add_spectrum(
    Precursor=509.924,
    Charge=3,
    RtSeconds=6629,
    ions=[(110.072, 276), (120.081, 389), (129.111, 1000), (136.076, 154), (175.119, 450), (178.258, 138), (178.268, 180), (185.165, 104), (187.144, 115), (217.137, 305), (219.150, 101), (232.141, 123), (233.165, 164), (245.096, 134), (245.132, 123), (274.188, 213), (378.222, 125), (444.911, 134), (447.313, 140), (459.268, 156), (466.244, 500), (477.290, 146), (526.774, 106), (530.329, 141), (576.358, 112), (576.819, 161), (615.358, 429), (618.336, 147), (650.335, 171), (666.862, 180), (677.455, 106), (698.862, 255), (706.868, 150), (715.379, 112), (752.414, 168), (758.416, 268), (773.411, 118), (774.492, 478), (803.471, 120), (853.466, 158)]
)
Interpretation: MPM(ox)LWTHGVNIGR [90%]; else M(ox)PMLWTHGVNIGR [5%]
Modifications: oxidation on M3
Elemental formula: C67H106N20O17S2
Theoretical neutral mass: 1526.7486 Da
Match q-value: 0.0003
Protein's organism: Rhizobium etli
Neutral mass: 1526.750 Da
Residues whose order the peaks leave open: L4-W5, G8-V9, N10-I11
Peaks accounted for, assuming the first:
* 466.24 = y12³⁺
* 175.12 = y1
* 615.36 = y6
* 110.07 = immonium H
* 698.86 = y12²⁺
* 666.86 = y12-CH4SO²⁺
* 650.34 = y11²⁺
* 752.41 = y7
* 576.82 = y10²⁺
* 853.47 = y8
* 459.27 = y4
* 618.34 = y11-CH4SO²⁺
* 232.14 = y2

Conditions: Biological source: Rhizobium etli CFN 42. Conditions of this sample: strain: CFN42; material: free-living cells; setting: free-living culture; time: 6 h growth; medium: minimal medium with ammonium chloride and succinate. Enzyme used for proteolysis: trypsin. Acquisition: HCD on LTQ.